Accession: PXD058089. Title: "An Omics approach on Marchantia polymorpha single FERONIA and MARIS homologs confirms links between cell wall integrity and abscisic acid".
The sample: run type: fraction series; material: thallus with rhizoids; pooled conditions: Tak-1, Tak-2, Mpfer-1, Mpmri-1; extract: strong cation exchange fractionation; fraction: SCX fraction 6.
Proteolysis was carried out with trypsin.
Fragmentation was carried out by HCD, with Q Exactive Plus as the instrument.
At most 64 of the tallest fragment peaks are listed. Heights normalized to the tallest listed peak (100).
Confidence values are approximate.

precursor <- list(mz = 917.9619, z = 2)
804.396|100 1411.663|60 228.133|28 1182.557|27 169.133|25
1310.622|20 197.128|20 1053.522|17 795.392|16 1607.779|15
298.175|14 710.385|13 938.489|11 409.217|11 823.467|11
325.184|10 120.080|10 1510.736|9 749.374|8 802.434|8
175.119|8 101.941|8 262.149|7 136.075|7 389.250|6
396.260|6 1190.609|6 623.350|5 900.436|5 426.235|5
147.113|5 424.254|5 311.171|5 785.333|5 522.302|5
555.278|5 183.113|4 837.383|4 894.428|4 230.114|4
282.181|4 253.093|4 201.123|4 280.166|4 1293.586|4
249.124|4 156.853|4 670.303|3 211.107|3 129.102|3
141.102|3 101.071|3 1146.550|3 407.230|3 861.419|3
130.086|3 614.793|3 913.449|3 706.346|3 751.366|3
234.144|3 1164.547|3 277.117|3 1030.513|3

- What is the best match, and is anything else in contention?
  LNPVTQEDDLSTLFSR, probability 99%

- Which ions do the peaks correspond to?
  101.071 [immonium Q], 120.080 [immonium F], 169.133 [internal PV-28], 175.119 [y1], 183.113 [internal VT-18], 197.128 [internal PV], 201.123 [internal VT], 211.107 [b2-17], 228.133 [b2], 230.114 [internal TQ], 262.149 [y2], 280.166 [internal PVT-18], 298.175 [internal PVT], 311.171 [internal NPV], 325.184 [b3], 396.260 [a4], 407.230 [b4-17], 409.217 [y3], 424.254 [b4], 426.235 [internal PVTQ], 522.302 [y4], 555.278 [internal PVTQE], 623.350 [y5], 670.303 [internal PVTQED], 706.346 [y12^2], 710.385 [y6], 795.392 [y14-18^2], 804.396 [y14^2], 823.467 [y7], 861.419 [y15^2], 938.489 [y8], 1053.522 [y9], 1164.547 [y10-18], 1182.557 [y10], 1293.586 [y11-17], 1310.622 [y11], 1411.663 [y12], 1510.736 [y13], 1607.779 [y14]

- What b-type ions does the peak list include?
  b2, b3 and b4.

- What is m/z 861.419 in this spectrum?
  Ion: y15^2. m/z: 861.419. Corresponds to the last 15 residues (NPVTQEDDLSTLFSR), charge 2+.

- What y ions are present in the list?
  y1, y2, y3, y4, y5, y6, y7, y8, y9, y10, y11, y12, y13, y14 and y15.

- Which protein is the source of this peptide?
  peptidylprolyl isomerase (Mp_5g22800, A0AAF6BL90), residues 249 to 264; number of other genes with the same peptide: 1.